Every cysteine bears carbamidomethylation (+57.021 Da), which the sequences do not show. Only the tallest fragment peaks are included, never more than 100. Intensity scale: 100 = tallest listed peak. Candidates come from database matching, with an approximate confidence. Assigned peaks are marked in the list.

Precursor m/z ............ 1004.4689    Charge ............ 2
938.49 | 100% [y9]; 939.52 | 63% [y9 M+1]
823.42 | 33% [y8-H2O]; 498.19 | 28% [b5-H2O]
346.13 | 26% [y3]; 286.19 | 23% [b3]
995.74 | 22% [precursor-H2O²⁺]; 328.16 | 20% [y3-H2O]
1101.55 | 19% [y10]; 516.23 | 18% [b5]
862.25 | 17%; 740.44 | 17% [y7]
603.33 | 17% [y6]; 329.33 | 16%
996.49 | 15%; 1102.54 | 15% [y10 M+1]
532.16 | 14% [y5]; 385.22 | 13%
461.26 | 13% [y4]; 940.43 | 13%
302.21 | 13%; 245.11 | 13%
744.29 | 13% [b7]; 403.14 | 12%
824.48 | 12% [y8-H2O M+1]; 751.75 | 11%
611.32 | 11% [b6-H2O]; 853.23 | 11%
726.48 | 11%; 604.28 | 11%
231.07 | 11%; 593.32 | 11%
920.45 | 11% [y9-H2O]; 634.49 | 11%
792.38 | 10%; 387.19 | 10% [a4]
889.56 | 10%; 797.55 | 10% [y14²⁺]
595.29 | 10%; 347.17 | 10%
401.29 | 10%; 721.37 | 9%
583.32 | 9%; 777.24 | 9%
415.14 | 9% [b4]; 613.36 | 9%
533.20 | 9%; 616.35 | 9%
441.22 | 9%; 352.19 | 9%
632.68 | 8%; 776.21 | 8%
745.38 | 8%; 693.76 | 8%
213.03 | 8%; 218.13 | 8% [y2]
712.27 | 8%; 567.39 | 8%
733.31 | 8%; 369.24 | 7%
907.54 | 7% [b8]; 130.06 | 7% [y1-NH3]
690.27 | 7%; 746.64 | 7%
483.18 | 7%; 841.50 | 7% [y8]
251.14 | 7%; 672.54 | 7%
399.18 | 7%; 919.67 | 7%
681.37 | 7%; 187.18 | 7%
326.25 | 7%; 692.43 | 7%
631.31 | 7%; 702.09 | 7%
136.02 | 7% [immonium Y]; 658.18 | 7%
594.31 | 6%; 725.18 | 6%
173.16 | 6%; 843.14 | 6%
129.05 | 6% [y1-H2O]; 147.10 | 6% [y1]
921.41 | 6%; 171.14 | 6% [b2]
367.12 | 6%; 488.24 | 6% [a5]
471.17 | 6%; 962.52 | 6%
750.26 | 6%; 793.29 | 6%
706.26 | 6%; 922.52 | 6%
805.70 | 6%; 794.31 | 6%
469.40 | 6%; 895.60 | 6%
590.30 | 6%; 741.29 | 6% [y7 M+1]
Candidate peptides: {"LGDETLDYYPTHAADQAK": "99%"}
Modifications: none | Elemental formula: C88H130N22O32 | Monoisotopic mass: 2006.9222 Da | Error: +0.5 ppm | Share of listed intensity explained: 49% | Bonds covered: 15 of 17 | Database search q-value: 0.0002

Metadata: Species listed for the study: Rhizobium sp. Leaf68 and Sphingomonas sp. Leaf257. Enzyme used for proteolysis: trypsin. Instrument used: Orbitrap Fusion. Fragmentation used: HCD. Fragment m/z values are accurate only to about 0.5.